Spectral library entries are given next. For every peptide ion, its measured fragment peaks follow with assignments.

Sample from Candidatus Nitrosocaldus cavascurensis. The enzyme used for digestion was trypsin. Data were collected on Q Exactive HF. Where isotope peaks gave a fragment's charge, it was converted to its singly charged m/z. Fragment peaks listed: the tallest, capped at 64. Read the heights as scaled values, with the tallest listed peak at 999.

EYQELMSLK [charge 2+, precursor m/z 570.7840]
84.045	310	immonium E-H2O
84.081	110	immonium K-NH3
86.097	552	immonium L/I
101.071	573	immonium Q
102.055	109	a1
104.053	55	immonium M
120.081	106	?
129.066	59	?
129.102	212	y1-H2O
130.086	186	y1-NH3
133.060	46	?
136.076	491	immonium Y
143.082	66	?
147.113	478	y1
158.964	169	?
159.077	70	?
173.129	56	internal SL-CO
175.119	55	?
185.092	48	?
197.128	81	?
201.123	45	internal SL
202.086	69	?
209.128	86	?
215.139	79	internal EL-CO
227.139	69	?
241.081	177	?
242.150	46	?
242.186	51	y2-H2O
243.134	99	internal EL
247.107	999	?
258.108	282	internal QE
260.196	317	y2
265.118	795	a2
275.102	309	b2-H2O
292.129	113	internal YQ
293.112	62	b2
298.922	80	?
314.153	71	internal LMS-H2O
332.163	58	internal LMS
347.228	706	y3
354.165	176	?
371.192	77	internal QEL
403.161	527	b3-H2O
409.208	59	?
425.184	55	?
443.196	73	?
478.269	560	y4
515.176	54	?
532.204	279	b4-H2O
585.359	102	?
591.353	546	y5
702.386	173	y6-H2O
716.465	86	?
720.395	699	y6
722.413	53	?
803.496	125	?
812.432	74	?
813.416	69	?
830.443	335	y7-H2O
831.426	458	y7-NH3
848.453	392	y7
864.448	44	?
883.391	77	?
900.550	571	?
Confidence: near certain

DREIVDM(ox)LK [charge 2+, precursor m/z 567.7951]
84.081	118	immonium K-NH3
86.097	270	immonium L/I
88.040	16	a1
110.072	26	?
112.087	22	immonium R-NH3
120.081	198	?
129.102	408	y1-H2O
130.086	98	y1-NH3
136.076	17	?
147.113	202	y1
158.964	78	?
171.113	15	?
175.119	119	?
201.123	41	?
229.118	71	?
255.109	39	b2-NH3
260.197	64	y2
263.070	16	?
276.170	102	?
290.145	72	?
323.205	15	?
343.233	77	y3-CH4SO
364.682	18	b6(2+)
373.186	36	a3
384.151	24	b3-NH3
390.214	27	?
407.231	64	y3
427.697	15	?
466.188	20	?
475.675	16	?
486.269	20	?
500.754	15	?
513.264	109	?
515.718	31	?
516.242	281	?
557.739	17	?
585.334	22	a5
600.312	16	?
613.258	44	?
613.330	78	b5
618.323	48	?
621.328	24	y5
630.284	359	?
630.344	16	?
698.327	18	?
728.357	348	b6
758.377	195	?
770.356	15	?
799.452	16	y7-CH4SO
811.392	115	b7-CH4SO
875.390	91	b7
896.478	55	?
905.446	179	?
924.478	69	b8-CH4SO
955.556	101	y8-CH4SO
960.484	76	a8
988.474	50	b8
1019.554	146	y8
1020.474	115	?
1052.569	62	?
1070.583	948	?
1090.525	36	?
1116.557	91	?
1134.580	999	precursor
Confidence: very likely

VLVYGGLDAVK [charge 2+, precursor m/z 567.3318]
84.081	24	immonium K-NH3
86.097	217	immonium L/I
120.081	188	?
129.102	44	y1-H2O
130.065	51	?
136.076	238	immonium Y
147.113	34	y1
157.134	19	?
158.964	49	?
173.092	33	?
173.128	25	?
175.087	25	?
175.119	45	?
183.113	29	?
185.165	23	a2
198.087	18	?
201.123	21	?
204.134	35	?
213.160	27	b2
219.113	23	?
253.118	20	?
254.150	43	?
256.144	25	?
274.103	28	?
274.155	28	?
276.155	18	?
317.218	18	y3
320.160	25	?
338.149	33	?
349.118	41	?
366.145	36	?
427.204	54	?
430.244	22	?
432.244	34	y4
433.208	19	?
491.224	18	?
492.208	19	?
556.247	54	?
588.371	25	?
602.351	24	y6
659.372	153	y7
669.330	71	?
701.455	29	?
709.434	27	?
752.367	89	?
772.456	35	?
786.361	24	?
816.366	66	?
843.491	19	?
851.436	43	?
864.518	40	?
915.435	29	?
921.587	22	?
971.550	20	?
975.437	29	?
998.502	49	?
1054.444	19	?
1062.501	49	?
1067.497	109	?
1089.480	999	?
1095.560	36	?
1115.495	136	?
1133.507	279	?
1170.587	32	?
Confidence: near certain